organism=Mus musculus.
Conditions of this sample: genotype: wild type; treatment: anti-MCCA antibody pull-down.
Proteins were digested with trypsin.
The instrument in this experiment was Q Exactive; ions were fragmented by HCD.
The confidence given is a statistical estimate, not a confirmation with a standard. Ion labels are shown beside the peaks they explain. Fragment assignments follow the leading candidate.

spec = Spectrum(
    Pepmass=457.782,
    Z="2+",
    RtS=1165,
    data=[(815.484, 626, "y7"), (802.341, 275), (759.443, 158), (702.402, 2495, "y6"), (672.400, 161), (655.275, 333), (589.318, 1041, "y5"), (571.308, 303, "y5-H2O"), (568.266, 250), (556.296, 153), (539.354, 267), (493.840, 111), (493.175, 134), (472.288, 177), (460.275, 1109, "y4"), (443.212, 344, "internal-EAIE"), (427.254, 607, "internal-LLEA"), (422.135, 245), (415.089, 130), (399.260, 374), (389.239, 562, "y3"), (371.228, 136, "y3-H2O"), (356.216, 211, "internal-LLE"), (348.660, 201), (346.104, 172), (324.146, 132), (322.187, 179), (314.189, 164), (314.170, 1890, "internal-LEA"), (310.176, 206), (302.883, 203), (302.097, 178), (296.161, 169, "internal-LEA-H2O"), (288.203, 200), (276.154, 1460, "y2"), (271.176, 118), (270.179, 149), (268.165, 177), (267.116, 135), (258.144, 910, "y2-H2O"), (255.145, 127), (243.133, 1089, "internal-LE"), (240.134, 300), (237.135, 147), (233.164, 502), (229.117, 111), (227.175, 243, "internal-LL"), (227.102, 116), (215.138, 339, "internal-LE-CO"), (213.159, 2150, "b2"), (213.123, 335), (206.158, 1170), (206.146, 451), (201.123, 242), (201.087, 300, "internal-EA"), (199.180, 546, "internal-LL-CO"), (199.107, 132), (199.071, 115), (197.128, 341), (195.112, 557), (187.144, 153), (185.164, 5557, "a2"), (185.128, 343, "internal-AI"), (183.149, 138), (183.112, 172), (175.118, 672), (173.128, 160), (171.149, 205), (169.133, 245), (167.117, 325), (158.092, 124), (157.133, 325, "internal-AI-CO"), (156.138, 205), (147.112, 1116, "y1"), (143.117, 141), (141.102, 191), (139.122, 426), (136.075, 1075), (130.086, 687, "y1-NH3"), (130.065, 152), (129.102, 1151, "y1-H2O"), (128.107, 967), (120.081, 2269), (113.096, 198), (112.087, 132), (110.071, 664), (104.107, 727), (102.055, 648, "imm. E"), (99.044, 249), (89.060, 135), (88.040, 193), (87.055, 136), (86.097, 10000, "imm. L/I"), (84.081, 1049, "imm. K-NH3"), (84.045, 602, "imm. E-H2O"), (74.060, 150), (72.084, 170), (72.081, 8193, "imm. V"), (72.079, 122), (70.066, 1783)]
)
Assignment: VLLEAIEK
Assignment confidence: 99%
PTMs: none
Monoisotopic mass: 913.5484 Da
Matched intensity: 68%
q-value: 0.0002
Taxon: Mus musculus